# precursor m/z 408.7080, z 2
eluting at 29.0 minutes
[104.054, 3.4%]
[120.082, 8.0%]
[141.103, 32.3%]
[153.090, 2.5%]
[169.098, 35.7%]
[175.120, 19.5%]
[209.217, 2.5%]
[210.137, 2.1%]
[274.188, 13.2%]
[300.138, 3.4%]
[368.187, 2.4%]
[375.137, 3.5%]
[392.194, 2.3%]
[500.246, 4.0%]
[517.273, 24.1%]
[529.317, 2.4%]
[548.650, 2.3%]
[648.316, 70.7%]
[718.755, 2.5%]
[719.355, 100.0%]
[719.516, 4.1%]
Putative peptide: PAMNEVR
Confidence: 0.99
Modifications: none | Chemical formula: C33H57N11O11S | Calculated mass: 815.3960 Da | Bonds covered: 5 of 6 | Specificity: one end was not made by the enzyme | Order taken from the database: N4-E5
Interpreted peaks:
| m/z | ion |
|---|---|
| 175.120 | y1 |
| 274.188 | y2 |
| 517.273 | y4 |
| 648.316 | y5 |
| 719.355 | y6 |
| 169.098 | b2 |
| 300.138 | b3 |
| 500.246 | y4-NH3 |
| 141.103 | a2 |
| 375.137 | internal MNE |
| 104.054 | immonium M |

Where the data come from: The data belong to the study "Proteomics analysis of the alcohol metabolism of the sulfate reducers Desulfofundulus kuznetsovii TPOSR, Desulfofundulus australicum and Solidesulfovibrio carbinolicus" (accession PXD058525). Cleavage enzyme: trypsin. MS/MS on Orbitrap Exploris 480, fragmentation by HCD.